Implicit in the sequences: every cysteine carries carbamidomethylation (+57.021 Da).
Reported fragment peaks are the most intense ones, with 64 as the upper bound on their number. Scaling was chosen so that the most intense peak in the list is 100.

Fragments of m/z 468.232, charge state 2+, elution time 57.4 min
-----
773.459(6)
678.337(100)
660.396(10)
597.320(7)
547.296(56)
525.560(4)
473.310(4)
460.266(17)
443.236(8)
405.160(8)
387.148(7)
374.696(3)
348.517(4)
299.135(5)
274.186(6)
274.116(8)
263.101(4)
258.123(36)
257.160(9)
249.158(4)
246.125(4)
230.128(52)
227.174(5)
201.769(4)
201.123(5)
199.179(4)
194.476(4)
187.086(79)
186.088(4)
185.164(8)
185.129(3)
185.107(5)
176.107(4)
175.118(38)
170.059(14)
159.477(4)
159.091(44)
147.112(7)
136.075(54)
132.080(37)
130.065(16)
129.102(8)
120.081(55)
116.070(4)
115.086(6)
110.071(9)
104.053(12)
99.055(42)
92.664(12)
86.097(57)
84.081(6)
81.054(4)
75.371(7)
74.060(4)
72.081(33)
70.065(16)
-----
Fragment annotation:
* 678.337 = y5
* 547.296 = y4
* 230.128 = a2
* 159.091 = W immonium
* 175.118 = y1
* 258.123 = b2
* 72.081 = V immonium
* 460.266 = y3
* 104.053 = M immonium
* 257.160 = y2-NH3
* 274.116 = int. SW
* 405.160 = int. WMS
* 443.236 = y3-NH3
* 387.148 = int. WMS-H2O
* 274.186 = y2
* 246.125 = int. SW-CO
Match: AWMSWVR
Probability: 99%
Other possibilities: none found
Chemical formula: C44H62N12O9S
Calculated monoisotopic mass: 934.4483 Da
Share of listed intensity explained: 45%
Bond coverage: 5 of 6
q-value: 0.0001
Source protein: Immunoglobulin heavy variable 3-15 (IGHV3-15, A0A0B4J1V0)
Protein positions: 51-57
Organism: Homo sapiens
Observed mass: 934.449 Da
Order taken from the database: A1-W2

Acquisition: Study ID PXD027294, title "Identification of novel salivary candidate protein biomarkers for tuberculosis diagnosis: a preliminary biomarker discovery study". This sample is of Homo sapiens origin. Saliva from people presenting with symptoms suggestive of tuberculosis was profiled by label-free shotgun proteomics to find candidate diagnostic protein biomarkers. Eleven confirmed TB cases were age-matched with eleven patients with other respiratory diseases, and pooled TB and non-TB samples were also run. Conditions of this sample: material: saliva. The protease used was trypsin. Data were collected with HCD fragmentation on Q Exactive.